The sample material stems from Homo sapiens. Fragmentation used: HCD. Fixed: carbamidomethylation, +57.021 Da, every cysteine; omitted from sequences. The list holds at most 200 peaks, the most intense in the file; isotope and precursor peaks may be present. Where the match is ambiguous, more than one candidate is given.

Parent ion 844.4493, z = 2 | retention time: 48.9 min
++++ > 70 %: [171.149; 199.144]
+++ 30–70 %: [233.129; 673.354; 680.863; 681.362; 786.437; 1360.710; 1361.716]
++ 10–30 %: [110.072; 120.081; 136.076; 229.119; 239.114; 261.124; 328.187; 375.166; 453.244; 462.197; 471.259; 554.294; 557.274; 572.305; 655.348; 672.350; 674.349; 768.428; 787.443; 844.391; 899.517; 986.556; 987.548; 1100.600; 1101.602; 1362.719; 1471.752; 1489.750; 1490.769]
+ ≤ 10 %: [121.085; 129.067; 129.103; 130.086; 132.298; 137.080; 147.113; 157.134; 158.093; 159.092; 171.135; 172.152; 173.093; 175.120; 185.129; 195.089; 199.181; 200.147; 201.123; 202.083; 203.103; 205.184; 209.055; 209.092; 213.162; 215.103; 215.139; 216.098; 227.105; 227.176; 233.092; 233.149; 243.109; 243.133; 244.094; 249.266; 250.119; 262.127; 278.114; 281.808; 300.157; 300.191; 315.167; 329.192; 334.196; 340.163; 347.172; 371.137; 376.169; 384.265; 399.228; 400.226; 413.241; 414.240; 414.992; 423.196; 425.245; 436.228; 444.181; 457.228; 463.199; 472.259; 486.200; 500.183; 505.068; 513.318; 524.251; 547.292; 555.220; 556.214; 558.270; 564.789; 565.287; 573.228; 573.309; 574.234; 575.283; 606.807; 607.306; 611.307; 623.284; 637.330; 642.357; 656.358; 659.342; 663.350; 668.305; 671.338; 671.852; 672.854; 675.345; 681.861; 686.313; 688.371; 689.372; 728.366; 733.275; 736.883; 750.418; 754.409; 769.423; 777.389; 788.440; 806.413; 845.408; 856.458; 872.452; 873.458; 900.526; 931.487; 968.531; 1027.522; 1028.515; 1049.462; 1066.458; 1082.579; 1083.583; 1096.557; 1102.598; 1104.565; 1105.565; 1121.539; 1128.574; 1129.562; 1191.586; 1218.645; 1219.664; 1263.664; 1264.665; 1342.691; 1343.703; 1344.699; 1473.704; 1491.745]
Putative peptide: VVEPYNSILTTHTTL
Estimated confidence: 99%
PTMs: none
Elemental formula: C76H122N18O25
Calculated mass: 1686.8829 Da
Explained intensity: 72%
Backbone bonds with an ion: 12 of 14
Neutral mass: 1686.884 Da
Residues whose order the peaks leave open: T14-L15
Matched peaks: y2 233.149 | y3 334.196 | y4 471.259 | y5 572.305 | y6 673.354 | y7 786.437 | y8 899.517 | y9 986.556 | y10 1100.600 | y11 1263.664 | y12 1360.710 | y12 2+ 680.863 | y13 1489.750 | b2 199.144 | b3 328.187 | b4 425.245 | b13 2+ 728.366 | y2-H2O 215.139 | y4-H2O 453.244 | y5-H2O 554.294 | y6-H2O 655.348 | y7-H2O 768.428 | y9-H2O 968.531 | y10-H2O 1082.579 | y10-NH3 1083.583 | y12-H2O 1342.691 | y12-NH3 1343.703 | y12-H2O 2+ 671.852 | y12-NH3 2+ 672.350 | y13-H2O 1471.752 | a2 171.149 | a3 300.191 | int. IL-CO 199.181 | int. SI 201.123 | int. NS 202.083 | int. TT 203.103 | int. EP-H2O 209.092 | int. EP 227.105 | int. IL 227.176 | int. VE 229.119 | int. PY-CO 233.129 | int. TH 239.114 | int. YN-CO 250.119 | int. PY 261.124 | int. YN 278.114 | int. NSI 315.167 | int. TTH 340.163 | int. PYN 375.166 | int. PYNS 462.197 | int. PYNSI 575.283 | int. PYNSIL 688.371 | H immonium 110.072 | Y immonium 136.076 | Y immonium iso1 137.080 | a2 iso1 172.152 | b2 iso1 200.147 | int. PY iso1 262.127 | b3 iso1 329.192 | int. PYN iso1 376.169 | int. PYNS iso1 463.199 | y4 iso1 472.259 | y5 iso1 573.309 | y12-NH3 2+ iso1 672.854 | y12 2+ iso1 681.362 | y12 2+ iso2 681.861 | int. PYNSIL iso1 689.372 | y7 iso1 787.443 | y7 iso2 788.440 | y8 iso1 900.526 | y10 iso1 1101.602 | y10 iso2 1102.598 | y11 iso1 1264.665 | y12-NH3 iso1 1344.699 | y12 iso1 1361.716 | y12 iso2 1362.719